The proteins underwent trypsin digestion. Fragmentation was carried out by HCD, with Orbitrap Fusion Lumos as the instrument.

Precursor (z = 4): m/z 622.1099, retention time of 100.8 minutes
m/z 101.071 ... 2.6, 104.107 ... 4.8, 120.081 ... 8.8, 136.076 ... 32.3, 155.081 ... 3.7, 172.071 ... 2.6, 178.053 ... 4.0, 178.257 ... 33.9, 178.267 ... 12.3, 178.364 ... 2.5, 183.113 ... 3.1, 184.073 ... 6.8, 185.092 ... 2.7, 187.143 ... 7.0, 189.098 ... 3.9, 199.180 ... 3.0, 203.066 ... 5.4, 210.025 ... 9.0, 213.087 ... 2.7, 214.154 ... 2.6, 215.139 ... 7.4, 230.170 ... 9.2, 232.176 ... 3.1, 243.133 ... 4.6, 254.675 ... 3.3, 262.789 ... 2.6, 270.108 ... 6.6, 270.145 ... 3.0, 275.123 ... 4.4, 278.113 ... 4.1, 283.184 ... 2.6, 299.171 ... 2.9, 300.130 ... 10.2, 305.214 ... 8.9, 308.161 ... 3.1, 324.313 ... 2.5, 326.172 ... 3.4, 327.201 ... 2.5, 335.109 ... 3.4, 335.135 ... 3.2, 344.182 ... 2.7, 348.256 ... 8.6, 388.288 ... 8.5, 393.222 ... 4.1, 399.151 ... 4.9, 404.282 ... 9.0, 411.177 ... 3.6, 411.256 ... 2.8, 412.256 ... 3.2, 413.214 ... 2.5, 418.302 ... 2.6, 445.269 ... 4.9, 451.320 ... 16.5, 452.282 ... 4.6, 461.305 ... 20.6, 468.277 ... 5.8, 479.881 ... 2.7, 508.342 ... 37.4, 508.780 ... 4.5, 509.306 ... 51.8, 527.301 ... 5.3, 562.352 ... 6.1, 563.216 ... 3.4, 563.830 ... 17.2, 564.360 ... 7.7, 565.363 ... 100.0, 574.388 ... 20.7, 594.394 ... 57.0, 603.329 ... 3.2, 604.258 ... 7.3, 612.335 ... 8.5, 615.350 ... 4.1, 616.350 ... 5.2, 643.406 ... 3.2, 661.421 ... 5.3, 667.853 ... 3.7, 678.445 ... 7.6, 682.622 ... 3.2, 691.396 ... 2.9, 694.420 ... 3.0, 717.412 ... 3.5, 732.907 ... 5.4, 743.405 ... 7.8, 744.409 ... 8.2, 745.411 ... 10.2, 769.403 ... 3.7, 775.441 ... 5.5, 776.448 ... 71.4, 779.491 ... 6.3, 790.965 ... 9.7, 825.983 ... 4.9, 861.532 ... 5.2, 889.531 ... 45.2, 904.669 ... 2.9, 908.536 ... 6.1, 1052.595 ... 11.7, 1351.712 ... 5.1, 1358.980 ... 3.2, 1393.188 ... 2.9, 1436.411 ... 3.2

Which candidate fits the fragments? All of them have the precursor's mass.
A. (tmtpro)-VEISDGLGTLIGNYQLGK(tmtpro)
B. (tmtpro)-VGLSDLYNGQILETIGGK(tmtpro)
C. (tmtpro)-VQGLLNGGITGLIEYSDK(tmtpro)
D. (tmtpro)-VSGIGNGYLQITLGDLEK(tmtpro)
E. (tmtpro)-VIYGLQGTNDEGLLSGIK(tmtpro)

B = (tmtpro)-VGLSDLYNGQILETIGGK(tmtpro). Series b and y, matched ions: 5 for A, 17 for B, 2 for C, 3 for D and 2 for E.

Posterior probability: 0.99
Peak identities:
- Q immonium, 101.071
- Y immonium, 136.076
- internal-NG, 172.071
- internal-TI-CO, 187.143
- internal-SD, 203.066
- internal-TI, 215.139
- internal-LE, 243.133
- y2++, 254.675
- internal-YN, 278.113
- y3++, 283.184
- internal-GQI, 299.171
- internal-NGQ, 300.130
- whole tag, 305.214
- internal-LET-H2O, 326.172
- internal-YNG, 335.135
- internal-LET, 344.182
- b1+, 404.282
- internal-GQIL, 412.256
- internal-NGQI, 413.214
- y1+, 451.320
- b2+, 461.305
- y2+, 508.342
- y3+, 565.363
- b3+, 574.388
- b4-H2O+, 643.406
- b4+, 661.421
- y4+, 678.445
- y11++, 717.412
- b5+, 776.448
- y5+, 779.491
- a6+, 861.532
- b6+, 889.531
- y6+, 908.536
- b7+, 1052.595
- b10+, 1351.712